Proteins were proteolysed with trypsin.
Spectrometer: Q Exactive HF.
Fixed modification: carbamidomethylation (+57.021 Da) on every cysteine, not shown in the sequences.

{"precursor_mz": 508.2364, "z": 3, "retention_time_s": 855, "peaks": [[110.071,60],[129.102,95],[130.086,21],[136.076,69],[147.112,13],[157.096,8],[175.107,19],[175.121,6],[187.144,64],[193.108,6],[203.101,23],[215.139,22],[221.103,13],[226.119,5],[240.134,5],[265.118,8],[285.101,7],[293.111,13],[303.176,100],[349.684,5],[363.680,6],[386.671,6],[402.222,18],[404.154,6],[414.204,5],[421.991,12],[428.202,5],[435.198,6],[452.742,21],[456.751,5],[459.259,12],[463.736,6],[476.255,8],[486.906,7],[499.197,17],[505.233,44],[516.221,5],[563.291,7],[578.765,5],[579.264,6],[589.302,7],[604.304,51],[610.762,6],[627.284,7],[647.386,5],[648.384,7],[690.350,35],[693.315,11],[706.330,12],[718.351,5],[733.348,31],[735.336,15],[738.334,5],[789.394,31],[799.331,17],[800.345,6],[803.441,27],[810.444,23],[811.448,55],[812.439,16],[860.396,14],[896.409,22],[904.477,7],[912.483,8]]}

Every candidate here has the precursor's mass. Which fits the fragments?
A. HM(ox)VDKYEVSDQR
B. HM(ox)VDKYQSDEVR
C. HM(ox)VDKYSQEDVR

Candidate A. Counting the matched b and y ions gives 11 for A, 7 for B and 7 for C.

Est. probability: 99%
Matched peaks: 175.121: y1, 303.176: y2, 505.233: y4, 604.304: y5, 733.348: y6, 896.409: y7, 693.315: y11^2+, 285.101: b2, 499.197: b4, 627.284: b5, 610.762: b10^2+, 221.103: b2-CH4SO, 435.198: b4-CH4SO, 563.291: b5-CH4SO, 386.671: b6-H2O^2+, 486.906: prec-CH4SO^3+, 110.071: imm H, 136.076: imm Y